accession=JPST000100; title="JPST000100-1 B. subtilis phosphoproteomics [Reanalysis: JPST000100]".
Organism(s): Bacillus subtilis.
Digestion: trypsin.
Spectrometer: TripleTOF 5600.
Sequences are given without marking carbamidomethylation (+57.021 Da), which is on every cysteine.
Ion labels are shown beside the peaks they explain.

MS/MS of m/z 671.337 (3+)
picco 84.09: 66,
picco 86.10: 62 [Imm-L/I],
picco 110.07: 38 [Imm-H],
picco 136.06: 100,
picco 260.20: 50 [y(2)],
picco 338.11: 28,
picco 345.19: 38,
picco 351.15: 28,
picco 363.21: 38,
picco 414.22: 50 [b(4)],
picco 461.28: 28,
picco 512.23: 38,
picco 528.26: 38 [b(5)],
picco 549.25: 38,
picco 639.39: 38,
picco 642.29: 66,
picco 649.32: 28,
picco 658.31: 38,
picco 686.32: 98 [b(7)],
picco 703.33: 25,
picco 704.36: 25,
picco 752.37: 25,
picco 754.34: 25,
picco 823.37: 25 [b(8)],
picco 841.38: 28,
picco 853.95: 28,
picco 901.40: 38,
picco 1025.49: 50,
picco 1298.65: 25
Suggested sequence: AADRNTGHTEEDKLDVLK (0.90)
Explained intensity: 30% | Bonds covered: 5 of 17 | Protein match: Cryptic catabolic NAD-specific glutamate dehydrogenase GudB (gudB, P50735) | Residues: 2-19 | Species: Bacillus subtilis | Measured neutral mass: 2010.989 Da | Stretches of unproven order: A1-R4, T6-G7, T9-V16, L17-K18